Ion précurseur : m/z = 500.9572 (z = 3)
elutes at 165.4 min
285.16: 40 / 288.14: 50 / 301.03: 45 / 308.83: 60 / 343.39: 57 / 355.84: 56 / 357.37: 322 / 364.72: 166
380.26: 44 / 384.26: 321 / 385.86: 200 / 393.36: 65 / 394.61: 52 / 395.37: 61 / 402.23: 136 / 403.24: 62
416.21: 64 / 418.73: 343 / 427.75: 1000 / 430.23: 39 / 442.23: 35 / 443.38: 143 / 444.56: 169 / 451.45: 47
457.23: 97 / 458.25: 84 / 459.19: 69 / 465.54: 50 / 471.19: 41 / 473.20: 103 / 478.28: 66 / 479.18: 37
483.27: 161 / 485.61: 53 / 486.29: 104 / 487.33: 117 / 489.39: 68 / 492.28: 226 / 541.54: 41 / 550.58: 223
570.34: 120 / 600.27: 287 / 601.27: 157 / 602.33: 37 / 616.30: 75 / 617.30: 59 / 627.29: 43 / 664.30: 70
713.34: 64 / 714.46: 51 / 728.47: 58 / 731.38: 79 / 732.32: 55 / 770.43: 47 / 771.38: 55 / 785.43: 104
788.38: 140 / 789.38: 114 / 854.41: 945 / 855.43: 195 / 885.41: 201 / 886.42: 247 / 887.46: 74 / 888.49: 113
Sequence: [TMT6plex]-IQELGDITNLR
Confidence: firm
Molecular formula: C62[13C]4H114N17[15N]O21
Calculated monoisotopic mass: 1499.8510 Da
Precursor mass error: -0.8 ppm
Share of listed intensity explained: 30%
Bond coverage: 7 of 10
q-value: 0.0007
Protein's organism: Mus musculus
Measured neutral mass: 1499.850 Da
Stretches of unproven order: I1-Q2, I7-T8, L10-R11
Annotation: 288.14 [y2 +LR], 402.23 [y3 +N], 616.30 [y5 +IT], 308.83 [y5++], 731.38 [y6 +D], 788.38 [y7 +G], 451.45 [y8++ +L], 471.19 [b2 +[TMT6plex]-IQ], 600.27 [b3 +E], 713.34 [b4 +L], 770.43 [b5 +G], 885.41 [b6 +D], 550.58 [b8++ +IT], 384.26 [y3-H2O], 486.29 [y4-NH3], 357.37 [b4++ or y6-H2O++], 385.86 [b5++ or y7-H2O++], 443.38 [b6++ or a2]

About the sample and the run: Sampled organism(s): Mus musculus. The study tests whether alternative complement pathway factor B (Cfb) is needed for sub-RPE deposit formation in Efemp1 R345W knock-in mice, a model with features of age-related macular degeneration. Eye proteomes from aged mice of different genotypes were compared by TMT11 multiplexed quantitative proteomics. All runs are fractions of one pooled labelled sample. Digested with trypsin. Fragmentation: CID; instrument: Orbitrap Fusion Lumos. Fragment masses are of low resolution, good to about 0.5 m/z.